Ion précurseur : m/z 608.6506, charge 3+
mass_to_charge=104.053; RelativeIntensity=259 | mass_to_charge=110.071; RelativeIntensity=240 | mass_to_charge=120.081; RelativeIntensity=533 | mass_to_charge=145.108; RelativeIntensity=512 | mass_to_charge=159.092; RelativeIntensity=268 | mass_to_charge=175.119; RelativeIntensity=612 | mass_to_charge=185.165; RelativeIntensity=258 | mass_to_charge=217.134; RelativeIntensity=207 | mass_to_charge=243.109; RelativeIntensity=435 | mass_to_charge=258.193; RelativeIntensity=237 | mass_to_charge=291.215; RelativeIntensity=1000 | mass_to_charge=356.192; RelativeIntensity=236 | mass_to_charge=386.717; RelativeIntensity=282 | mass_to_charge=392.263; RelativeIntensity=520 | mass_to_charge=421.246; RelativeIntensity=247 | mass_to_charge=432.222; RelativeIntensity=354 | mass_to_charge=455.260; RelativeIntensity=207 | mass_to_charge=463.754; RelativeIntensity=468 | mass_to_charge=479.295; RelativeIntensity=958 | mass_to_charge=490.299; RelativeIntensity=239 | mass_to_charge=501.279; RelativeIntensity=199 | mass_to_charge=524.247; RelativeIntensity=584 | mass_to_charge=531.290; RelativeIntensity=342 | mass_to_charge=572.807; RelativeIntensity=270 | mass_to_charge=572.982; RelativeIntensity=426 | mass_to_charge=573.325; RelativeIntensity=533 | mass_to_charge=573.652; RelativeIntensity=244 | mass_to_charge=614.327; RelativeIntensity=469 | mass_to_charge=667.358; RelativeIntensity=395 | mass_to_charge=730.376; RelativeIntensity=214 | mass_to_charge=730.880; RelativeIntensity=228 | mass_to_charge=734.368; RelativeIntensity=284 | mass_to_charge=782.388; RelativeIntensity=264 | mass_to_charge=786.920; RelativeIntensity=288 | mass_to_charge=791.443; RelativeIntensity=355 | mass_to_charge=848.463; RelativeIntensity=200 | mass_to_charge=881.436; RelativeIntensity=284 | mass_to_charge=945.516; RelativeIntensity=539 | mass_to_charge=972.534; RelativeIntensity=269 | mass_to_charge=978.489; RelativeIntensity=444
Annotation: 120.08 -> imm(F); 145.11 -> cleaved tag; 175.12 -> y1; 432.22 -> b3; 490.30 -> y4; 531.29 -> b4; 614.33 -> b5-H2O; 734.37 -> y6; 881.44 -> y7; 978.49 -> y8
Sequence: [iTRAQ4plex]-DTAVTLTPFEDTLTR (90%)
Calculated monoisotopic mass: 1822.9434 Da | Intensity explained: 27% | Bond coverage: 7 of 14 | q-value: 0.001 | Organism: Mus musculus | Observed mass: 1822.930 Da | Stretches of unproven order: D1-A3, T5-T7, E10-D11, T12-T14

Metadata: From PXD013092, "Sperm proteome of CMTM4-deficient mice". Sample origin: Mus musculus. The sample: material: sperm; itraq mix: Cmtm4 knockout and wild type. The protease used was trypsin. Which instrument? Q Exactive.